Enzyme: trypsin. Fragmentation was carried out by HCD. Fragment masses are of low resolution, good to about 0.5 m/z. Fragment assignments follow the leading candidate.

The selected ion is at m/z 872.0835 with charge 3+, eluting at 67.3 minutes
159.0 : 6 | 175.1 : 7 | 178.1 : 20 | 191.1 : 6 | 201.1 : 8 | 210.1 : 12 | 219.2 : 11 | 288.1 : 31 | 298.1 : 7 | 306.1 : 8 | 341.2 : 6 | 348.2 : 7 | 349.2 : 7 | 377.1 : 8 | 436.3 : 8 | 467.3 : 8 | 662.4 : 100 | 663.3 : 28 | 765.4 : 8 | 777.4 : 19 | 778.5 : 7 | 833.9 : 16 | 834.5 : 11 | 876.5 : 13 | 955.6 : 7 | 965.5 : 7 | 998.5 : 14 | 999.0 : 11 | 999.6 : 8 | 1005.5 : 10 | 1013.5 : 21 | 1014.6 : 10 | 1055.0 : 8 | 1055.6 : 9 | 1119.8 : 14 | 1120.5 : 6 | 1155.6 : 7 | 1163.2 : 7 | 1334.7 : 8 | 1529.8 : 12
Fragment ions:
b2: 159.0
y1: 175.1
b3-H2O: 288.1
b3: 306.1
a4: 349.2
b4: 377.1
y3: 436.3
y5: 662.4
y5+i: 663.3
y12^2: 765.4
y6: 777.4
y6+i: 778.5
y13^2: 833.9
y7: 876.5
y16^2: 998.5
y8: 1013.5
y8+i: 1014.6
y17^2: 1055.0
y18^2: 1119.8
y12: 1529.8
Candidate sequences:
1. GTFAELSELHC[Carbamidomethyl]DKLHVDPENFR, probability 99%
Modifications: carbamidomethylation on C11 | Matched intensity: 66% | Bonds covered: 13 of 21 | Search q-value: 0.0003 | Residues the ladder does not order: G1-T2, S7-L9, C11-L14, P18-E19, N20-F21